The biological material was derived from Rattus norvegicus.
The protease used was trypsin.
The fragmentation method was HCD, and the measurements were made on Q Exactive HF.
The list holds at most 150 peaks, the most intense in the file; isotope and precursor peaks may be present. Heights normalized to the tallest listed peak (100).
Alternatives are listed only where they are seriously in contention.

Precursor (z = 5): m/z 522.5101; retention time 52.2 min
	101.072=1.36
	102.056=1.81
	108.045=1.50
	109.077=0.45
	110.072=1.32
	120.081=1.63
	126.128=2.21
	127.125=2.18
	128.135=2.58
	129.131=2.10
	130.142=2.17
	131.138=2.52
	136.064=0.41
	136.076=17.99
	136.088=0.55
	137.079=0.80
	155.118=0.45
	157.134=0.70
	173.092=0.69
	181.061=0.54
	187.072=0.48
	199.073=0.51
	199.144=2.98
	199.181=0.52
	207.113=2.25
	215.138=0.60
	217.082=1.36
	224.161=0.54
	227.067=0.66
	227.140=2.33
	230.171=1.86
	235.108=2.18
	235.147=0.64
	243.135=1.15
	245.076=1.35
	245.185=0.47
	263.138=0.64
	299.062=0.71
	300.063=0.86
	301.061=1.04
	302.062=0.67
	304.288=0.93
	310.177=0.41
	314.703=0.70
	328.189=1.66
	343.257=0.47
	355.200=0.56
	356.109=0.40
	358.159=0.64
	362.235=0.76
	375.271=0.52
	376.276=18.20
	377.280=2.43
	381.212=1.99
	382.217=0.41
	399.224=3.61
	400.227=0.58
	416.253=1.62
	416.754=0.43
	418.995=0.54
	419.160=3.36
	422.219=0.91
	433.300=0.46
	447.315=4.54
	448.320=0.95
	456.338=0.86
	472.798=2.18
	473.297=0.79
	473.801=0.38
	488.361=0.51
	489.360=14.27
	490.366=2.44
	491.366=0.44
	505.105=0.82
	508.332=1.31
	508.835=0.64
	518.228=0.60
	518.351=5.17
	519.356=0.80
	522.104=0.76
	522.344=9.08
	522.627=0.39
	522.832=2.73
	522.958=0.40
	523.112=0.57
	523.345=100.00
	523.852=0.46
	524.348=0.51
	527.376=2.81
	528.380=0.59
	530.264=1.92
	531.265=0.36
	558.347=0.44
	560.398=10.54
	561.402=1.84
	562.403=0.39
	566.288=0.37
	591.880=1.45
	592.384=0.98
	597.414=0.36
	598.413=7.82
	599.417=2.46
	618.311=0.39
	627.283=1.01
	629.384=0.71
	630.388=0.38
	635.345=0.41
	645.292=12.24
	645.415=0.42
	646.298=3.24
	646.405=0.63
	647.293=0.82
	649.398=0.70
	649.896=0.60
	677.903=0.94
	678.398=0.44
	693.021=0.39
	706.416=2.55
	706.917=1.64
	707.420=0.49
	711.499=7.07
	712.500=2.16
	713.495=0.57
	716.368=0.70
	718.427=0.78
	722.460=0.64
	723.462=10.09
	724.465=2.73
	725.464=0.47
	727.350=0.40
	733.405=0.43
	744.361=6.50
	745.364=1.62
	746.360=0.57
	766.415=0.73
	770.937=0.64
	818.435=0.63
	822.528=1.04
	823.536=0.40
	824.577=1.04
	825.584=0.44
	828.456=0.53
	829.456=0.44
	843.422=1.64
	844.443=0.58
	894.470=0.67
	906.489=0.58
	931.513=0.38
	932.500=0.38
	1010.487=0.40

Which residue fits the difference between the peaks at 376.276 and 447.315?
The gap comes to 71.039. The residue that fits is alanine (A), residue mass 71.037.

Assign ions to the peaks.
immonium Q at 101.072 | immonium E at 102.056 | reporter at 126.128 | reporter at 127.125 | reporter at 128.135 | reporter at 129.131 | reporter at 130.142 | reporter at 131.138 | y2++ at 224.161 | whole tag at 230.171 | b1 at 343.257 | int(LED) at 358.159 | y1 at 376.276 | y1 M+1 at 377.280 | y2 at 447.315 | y2 M+1 at 448.320 | b2 at 456.338 | y3 at 518.351 | y3 M+1 at 519.356 | b3 at 527.376 | b3 M+1 at 528.380 | y9++ at 591.880 | y9++ M+1 at 592.384 | b4 at 598.413 | b4 M+1 at 599.417 | y4-NH3 at 629.384 | y4-NH3 M+1 at 630.388 | y4 at 646.405 | y10++ at 649.398 | y10++ M+1 at 649.896 | y11++ at 677.903 | y12++ at 706.416 | y12++ M+1 at 706.917 | y12++ M+2 at 707.420 | b5 at 711.499 | b5 M+1 at 712.500 | y13++ at 770.937 | b6 at 824.577 | b6 M+1 at 825.584 | y14++ at 828.456

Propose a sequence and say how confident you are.
(tmt)-LLAALLEDEGGN(deam)GRPLLQAAK(tmt) (prob. 98%)